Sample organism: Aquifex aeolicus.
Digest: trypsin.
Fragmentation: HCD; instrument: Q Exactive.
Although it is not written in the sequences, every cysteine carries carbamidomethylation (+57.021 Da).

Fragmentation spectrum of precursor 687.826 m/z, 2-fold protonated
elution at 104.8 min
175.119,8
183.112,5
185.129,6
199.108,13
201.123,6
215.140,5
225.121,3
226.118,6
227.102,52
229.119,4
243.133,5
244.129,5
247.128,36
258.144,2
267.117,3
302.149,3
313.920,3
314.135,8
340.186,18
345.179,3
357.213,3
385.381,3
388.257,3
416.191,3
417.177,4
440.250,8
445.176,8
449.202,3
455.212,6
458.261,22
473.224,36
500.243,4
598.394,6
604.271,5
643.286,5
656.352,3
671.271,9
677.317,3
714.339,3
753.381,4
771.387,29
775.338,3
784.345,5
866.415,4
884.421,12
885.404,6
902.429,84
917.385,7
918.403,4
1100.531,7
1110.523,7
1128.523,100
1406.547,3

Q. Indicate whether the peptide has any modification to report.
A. No, none.

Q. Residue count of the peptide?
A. 12 residues.

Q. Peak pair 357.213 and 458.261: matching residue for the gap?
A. Spacing 101.048 -> threonine (T), residue mass 101.048.

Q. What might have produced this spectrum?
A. KDITPTDMPELD (prob. 99%)

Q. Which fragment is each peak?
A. [(1128.523, "b10"), (902.429, "b8"), (227.102, "b2-17"), (247.128, "y2"), (473.224, "y4"), (771.387, "b7"), (458.261, "b4"), (340.186, "b3-17"), (199.108, "int(TP)"), (884.421, "b8-18"), (671.271, "int(PTDMPE)"), (440.250, "b4-18"), (314.135, "int(PTD)"), (445.176, "int(PTDM)"), (917.385, "y8"), (1110.523, "b10-18"), (1100.531, "a10"), (455.212, "y4-18"), (226.118, "b2-18"), (885.404, "b8-17"), (215.140, "int(IT)"), (244.129, "b2"), (243.133, "int(EL)"), (229.119, "y2-18"), (753.381, "b7-18"), (500.243, "b9(2+)"), (357.213, "b3"), (225.121, "int(EL-18)")]

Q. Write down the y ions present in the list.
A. y2, y4 and y8.

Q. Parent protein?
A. Chaperonin GroEL (groEL, O67943), residues 534 to 545.

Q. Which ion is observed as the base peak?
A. The peak at m/z 1128.523 is b10: the first 10 residues (KDITPTDMPE), charge 1+.

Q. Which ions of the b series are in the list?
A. b2, b3, b4, b7, b8, b9 and b10.